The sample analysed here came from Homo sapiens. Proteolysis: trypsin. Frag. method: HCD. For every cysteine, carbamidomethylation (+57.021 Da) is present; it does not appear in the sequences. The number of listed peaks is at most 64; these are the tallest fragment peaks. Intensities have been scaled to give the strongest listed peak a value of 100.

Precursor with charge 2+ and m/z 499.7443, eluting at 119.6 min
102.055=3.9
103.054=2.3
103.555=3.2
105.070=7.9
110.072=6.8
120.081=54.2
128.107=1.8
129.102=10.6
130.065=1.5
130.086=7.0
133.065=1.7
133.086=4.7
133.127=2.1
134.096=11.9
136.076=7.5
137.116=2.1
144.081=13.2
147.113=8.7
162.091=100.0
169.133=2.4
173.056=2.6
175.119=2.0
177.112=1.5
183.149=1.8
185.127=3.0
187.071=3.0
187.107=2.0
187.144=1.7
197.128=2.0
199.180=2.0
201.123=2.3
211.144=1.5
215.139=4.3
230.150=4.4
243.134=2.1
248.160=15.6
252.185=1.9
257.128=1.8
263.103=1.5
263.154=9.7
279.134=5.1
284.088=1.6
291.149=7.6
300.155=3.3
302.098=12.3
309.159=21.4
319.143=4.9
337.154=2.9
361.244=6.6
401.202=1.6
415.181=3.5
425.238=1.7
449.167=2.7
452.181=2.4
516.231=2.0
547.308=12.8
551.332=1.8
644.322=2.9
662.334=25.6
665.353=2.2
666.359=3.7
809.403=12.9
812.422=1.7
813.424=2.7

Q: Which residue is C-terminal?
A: K = lysine.

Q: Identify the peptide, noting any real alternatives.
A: [Acetyl]-FFDGELTK (confident, 99%)

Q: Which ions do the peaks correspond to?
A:
- a1, 162.091
- imm(F), 120.081
- y6, 662.334
- a2, 309.159
- y2, 248.160
- y7, 809.403
- y5, 547.308
- internal-DGE, 302.098
- y1-H2O, 129.102
- y1, 147.113
- y1-NH3, 130.086
- y3, 361.244
- b2-H2O, 319.143
- y2-H2O, 230.150
- internal-LT, 215.139
- imm(E), 102.055
- internal-DGEL, 415.181
- internal-GEL, 300.155
- internal-GE, 187.071
- y6-H2O, 644.322
- b2, 337.154
- internal-FDGE, 449.167
- internal-DG, 173.056
- b3, 452.181
- internal-EL, 243.134
- internal-LT-H2O, 197.128
- internal-LT-CO, 187.144
- internal-DGE-H2O, 284.088
- internal-GELT, 401.202
- internal-FD, 263.103

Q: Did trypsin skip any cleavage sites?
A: No missed sites.